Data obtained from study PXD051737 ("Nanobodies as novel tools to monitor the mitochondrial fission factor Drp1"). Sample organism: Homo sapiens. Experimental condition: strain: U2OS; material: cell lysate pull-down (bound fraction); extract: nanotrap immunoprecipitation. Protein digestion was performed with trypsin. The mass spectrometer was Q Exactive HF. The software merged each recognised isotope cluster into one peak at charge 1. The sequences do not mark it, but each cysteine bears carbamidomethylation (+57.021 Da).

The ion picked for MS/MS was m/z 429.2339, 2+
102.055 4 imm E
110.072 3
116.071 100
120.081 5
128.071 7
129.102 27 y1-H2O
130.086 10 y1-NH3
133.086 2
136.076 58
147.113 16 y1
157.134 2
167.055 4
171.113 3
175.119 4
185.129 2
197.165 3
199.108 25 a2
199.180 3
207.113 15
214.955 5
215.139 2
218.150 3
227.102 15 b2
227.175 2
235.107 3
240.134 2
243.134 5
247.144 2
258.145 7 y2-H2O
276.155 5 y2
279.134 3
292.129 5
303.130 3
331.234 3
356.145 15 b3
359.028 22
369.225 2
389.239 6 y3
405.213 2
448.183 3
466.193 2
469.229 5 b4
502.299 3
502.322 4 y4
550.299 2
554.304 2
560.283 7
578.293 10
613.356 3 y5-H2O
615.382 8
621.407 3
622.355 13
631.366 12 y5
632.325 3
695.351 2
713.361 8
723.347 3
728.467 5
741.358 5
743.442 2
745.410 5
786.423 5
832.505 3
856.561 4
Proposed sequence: [Delta:H(2)C(2)]-AEEILEK
Confidence: likely
Not ruled out: nothing close